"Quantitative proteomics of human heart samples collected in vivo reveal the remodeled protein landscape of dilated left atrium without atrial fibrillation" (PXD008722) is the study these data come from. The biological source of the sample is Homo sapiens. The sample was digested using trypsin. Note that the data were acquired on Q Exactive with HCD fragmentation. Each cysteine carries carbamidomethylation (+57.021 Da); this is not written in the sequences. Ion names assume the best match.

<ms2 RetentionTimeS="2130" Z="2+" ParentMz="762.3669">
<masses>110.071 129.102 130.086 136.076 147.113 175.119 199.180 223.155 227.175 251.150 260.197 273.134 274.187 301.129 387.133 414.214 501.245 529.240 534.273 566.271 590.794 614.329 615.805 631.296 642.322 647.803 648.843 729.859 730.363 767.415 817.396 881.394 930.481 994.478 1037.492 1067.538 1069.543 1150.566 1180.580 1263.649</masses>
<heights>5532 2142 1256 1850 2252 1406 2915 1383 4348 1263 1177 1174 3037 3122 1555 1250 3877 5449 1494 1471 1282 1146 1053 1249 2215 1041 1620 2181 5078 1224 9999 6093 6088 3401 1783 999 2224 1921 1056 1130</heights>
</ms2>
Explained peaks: immonium H at 110.07; y1 at 175.12; y2 at 274.19; b3 at 387.13; precursor-CH4SO++ at 730.36; y6 at 767.42
First choice: [Gln->pyro-Glu]-QQM[Oxidation]LEQHLQDVR (moderate) or LDYHISVQNM[Oxidation]MR selected as M+1 (very weak)
Different peptides fit this precursor.